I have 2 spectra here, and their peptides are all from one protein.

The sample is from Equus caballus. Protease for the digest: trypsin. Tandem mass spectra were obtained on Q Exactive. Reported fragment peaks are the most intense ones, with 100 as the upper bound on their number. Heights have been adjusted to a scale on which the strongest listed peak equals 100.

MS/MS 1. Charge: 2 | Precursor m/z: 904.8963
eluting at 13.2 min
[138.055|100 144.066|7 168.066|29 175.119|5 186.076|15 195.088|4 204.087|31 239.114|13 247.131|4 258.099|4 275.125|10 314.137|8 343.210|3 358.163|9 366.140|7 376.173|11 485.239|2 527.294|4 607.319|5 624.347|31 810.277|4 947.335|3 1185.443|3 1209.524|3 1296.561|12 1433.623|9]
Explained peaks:
* 175.119 = y1
* 239.114 = b2
* 343.210 = y3
* 358.163 = b3-H2O
* 376.173 = b3
* 527.294 = y5
* 607.319 = y6-NH3
* 624.347 = y6
* 1185.443 = b9
* 1209.524 = y10
* 1296.561 = y11
* 1433.623 = y12
Possible sequences: {"THHHSC(+57.02)C(+57.02)QHPPSPAR": "almost certain, 99%"}

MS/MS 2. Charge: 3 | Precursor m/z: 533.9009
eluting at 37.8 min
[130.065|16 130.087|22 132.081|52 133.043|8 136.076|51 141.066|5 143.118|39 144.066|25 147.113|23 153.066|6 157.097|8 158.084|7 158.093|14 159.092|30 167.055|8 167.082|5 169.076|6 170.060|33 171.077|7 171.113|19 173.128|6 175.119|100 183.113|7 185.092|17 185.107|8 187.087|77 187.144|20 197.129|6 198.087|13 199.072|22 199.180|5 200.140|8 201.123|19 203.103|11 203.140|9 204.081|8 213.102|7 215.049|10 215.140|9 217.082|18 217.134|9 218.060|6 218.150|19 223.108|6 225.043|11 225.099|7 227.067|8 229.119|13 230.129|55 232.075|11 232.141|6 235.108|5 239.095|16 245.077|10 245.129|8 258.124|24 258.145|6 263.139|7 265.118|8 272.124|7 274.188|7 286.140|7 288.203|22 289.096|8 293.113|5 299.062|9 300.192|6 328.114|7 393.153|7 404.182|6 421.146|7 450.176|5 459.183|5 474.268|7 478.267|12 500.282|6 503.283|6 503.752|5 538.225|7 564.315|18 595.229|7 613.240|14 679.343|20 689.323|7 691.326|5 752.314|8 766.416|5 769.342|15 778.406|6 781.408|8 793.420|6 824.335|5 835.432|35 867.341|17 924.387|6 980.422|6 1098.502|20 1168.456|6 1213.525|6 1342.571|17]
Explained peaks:
* 133.043 = C(cam) immonium
* 136.076 = Y immonium
* 158.093 = y1-NH3
* 159.092 = W immonium
* 175.119 = y1
* 230.129 = a2
* 258.124 = b2
* 450.176 = y3
* 595.229 = y4-H2O
* 613.240 = y4
* 752.314 = y5-NH3
* 769.342 = y5
* 867.341 = y6-NH3
* 980.422 = y7-NH3
* 1098.502 = y8
* 1213.525 = y9
* 1342.571 = y10
Possible sequences: {"AWEDTLDRYC(+57.02)DR": "almost certain, 98%"}

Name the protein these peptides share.
Extracellular matrix protein 1 (ECM1, F6QYS3).

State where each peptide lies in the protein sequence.
AWEDTLDRYCDR (383-394), THHHSCCQHPPSPAR (400-414).

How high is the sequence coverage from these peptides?
That is 27 of 562 residues, so 5%.